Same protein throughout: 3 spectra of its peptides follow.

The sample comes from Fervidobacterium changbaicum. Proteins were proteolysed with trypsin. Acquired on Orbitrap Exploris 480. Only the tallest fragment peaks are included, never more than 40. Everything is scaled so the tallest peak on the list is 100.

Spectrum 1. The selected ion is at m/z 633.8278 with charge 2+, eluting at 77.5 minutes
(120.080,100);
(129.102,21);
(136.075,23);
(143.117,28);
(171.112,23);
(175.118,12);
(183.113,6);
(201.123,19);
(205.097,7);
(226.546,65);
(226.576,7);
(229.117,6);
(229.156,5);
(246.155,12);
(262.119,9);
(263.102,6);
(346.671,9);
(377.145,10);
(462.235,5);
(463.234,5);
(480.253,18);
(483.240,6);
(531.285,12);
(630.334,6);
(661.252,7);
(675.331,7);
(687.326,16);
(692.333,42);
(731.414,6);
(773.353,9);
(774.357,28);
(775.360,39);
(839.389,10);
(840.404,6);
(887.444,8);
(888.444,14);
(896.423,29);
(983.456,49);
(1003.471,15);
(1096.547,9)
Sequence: GIISGFPDGTFR
Estimated confidence: 99%
Assignments:
m/z 120.080: imm F
m/z 143.117: a2
m/z 171.112: b2
m/z 175.118: y1
m/z 183.113: internal IS-H2O
m/z 201.123: internal IS
m/z 205.097: internal GF
m/z 346.671: y6(2+)
m/z 463.234: y4-NH3
m/z 480.253: y4
m/z 692.333: y6
m/z 896.423: y8
m/z 983.456: y9
m/z 1096.547: y10

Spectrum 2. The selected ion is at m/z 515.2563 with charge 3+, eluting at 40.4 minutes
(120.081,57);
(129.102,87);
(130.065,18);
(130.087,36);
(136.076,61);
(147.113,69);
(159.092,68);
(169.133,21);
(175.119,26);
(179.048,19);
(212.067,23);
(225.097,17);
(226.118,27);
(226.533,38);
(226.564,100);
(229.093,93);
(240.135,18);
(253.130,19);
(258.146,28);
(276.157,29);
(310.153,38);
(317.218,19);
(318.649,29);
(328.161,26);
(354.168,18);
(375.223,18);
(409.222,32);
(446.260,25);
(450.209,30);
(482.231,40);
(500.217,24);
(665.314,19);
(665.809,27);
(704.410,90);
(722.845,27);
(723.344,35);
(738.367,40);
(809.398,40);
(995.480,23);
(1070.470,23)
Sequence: VPQSHWAYEAVEK
Estimated confidence: 99%
Assignments:
m/z 129.102: y1-H2O
m/z 130.087: y1-NH3
m/z 136.076: imm Y
m/z 147.113: y1
m/z 159.092: imm W
m/z 169.133: a2
m/z 258.146: y2-H2O
m/z 276.157: y2
m/z 375.223: y3
m/z 446.260: y4
m/z 450.209: internal PQSH
m/z 482.231: y12(3+)
m/z 665.314: y11-H2O(2+)
m/z 665.809: y11-NH3(2+)
m/z 722.845: y12(2+)
m/z 723.344: y12(2+)+i
m/z 738.367: y6
m/z 809.398: y7
m/z 995.480: y8

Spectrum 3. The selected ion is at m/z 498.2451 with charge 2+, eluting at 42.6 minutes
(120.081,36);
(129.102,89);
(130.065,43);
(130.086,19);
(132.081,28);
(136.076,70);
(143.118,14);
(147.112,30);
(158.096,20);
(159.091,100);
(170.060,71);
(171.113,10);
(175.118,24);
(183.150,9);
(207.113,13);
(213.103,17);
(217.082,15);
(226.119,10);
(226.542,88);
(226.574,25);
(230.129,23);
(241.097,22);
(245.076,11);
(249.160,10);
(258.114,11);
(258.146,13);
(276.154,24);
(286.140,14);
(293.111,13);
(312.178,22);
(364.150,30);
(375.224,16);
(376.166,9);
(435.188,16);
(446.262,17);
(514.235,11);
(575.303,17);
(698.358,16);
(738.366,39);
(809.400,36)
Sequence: WAYEAVEK
Estimated confidence: 99%
Assignments:
m/z 129.102: y1-H2O
m/z 130.086: y1-NH3
m/z 136.076: imm Y
m/z 147.112: y1
m/z 159.091: imm W
m/z 230.129: a2
m/z 258.146: y2-H2O
m/z 276.154: y2
m/z 364.150: internal AYE
m/z 375.224: y3
m/z 435.188: internal AYEA
m/z 446.262: y4
m/z 575.303: y5
m/z 738.366: y6
m/z 809.400: y7

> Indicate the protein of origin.
SLH domain-containing protein (CBS1_02230, A0ABX5QR12).

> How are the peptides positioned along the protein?
VPQSHWAYEAVEK (28-40), WAYEAVEK (33-40), GIISGFPDGTFR (45-56).

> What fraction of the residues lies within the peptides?
Residue count: 25 covered of 1020 total (2%).